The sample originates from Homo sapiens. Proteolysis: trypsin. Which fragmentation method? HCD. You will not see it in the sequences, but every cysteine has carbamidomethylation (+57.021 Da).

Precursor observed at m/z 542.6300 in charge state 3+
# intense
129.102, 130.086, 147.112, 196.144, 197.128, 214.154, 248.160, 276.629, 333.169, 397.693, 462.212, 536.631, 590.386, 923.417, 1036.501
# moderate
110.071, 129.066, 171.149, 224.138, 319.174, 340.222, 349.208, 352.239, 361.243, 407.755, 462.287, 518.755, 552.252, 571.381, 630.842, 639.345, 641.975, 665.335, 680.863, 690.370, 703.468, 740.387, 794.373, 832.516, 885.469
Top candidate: HREELEQ[Deamidated]LKLTTK
Probability correct: 0.99
Molecular formula: C70H120N20O24
Precursor error: -6.3 ppm
Species: Homo sapiens
Marked peaks:
129.102,y1-H2O
536.631,precursor-H2O+++
923.417,b7
397.693,b6++
462.212,b7++
248.160,y2
147.112,y1
590.386,y5
333.169,b5++
130.086,y1-NH3
1036.501,b8
276.629,b4++
794.373,b6
352.239,y6++
552.252,b4
832.516,y7
703.468,y6
462.287,y4
349.208,y3
639.345,b10++
740.387,b12++
665.335,b5
518.755,b8++
110.071,imm H
680.863,b11-H2O++
407.755,y7-H2O++